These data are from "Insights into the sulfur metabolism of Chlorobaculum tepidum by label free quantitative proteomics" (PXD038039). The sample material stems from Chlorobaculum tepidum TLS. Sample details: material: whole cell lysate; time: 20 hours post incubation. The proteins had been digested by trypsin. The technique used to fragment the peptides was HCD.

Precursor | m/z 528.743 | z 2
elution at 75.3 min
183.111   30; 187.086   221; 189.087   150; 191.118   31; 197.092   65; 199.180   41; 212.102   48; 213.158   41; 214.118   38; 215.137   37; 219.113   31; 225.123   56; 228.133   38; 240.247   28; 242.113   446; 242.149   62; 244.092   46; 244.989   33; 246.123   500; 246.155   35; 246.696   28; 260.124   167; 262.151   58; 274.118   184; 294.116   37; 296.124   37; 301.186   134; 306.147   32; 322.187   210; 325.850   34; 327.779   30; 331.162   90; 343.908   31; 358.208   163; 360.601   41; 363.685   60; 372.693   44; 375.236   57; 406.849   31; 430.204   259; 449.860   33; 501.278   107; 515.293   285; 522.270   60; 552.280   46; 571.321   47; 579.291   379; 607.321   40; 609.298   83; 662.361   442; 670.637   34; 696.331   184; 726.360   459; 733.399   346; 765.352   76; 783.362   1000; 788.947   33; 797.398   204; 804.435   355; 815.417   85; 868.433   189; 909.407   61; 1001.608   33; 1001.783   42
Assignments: 552.280 is y4 | 609.298 is y5 +G | 696.331 is y6 +S | 783.362 is y7 +S | 274.118 is b2 +SW | 765.352 is y7-H2O | 246.123 is a2 | 306.147 is internal GFT
Assignment: SWSSGFTER, 0.98
Modifications: none
Share of listed intensity explained: 25%
From protein: Glycogen phosphorylase family protein (CT1596, Q8KC30)
Position in protein: 402-410
Organism: Chlorobaculum tepidum
Neutral mass: 1055.471 Da
Likely also present: STAAFGM(+15.99)LSR (2+), giving 189.087 is b2 | 260.124 is b3 | 262.151 is y2 | 331.162 is b4 | 375.236 is y3 | 522.270 is y4 | 579.291 is y5 | 726.360 is y6 | 797.398 is y7 | 868.433 is y8